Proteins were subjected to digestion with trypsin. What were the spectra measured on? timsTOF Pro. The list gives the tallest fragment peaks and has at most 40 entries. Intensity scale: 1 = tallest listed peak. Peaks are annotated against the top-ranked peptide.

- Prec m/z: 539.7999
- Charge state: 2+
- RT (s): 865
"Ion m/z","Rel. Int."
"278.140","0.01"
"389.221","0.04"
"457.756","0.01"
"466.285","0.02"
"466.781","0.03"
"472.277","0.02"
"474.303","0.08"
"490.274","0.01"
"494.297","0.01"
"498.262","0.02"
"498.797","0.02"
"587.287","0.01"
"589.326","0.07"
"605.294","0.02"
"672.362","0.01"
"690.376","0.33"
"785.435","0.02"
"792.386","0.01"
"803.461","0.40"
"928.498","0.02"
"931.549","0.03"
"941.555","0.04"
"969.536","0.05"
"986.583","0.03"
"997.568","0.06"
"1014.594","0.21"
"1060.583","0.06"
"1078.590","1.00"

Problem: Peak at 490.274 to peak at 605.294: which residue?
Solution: With a residue mass of 115.027, aspartate (D) matches the gap of 115.020.

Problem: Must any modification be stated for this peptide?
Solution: Yes. Modification list: oxidation on M1.

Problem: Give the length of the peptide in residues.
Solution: It contains 9 residues.

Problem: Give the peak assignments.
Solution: y4 474.30, y5 +D 589.33, y6 +T 690.38, y7 +L 803.46, y8 +K 931.55, y8++ 466.29, b3 +M[Oxidation]KL 389.22, b4 +T 490.27, b5 +D 605.29, y6-H2O 672.36, b5-H2O 587.29, prec 1078.59

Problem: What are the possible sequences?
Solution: M[Oxidation]KLTDSVLR, probability 0.99

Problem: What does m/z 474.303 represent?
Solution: Peak at m/z 474.303, assigned y4: the last 4 residues (SVLR), charge 1+.

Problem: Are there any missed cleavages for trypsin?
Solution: 1 left uncut: after K2.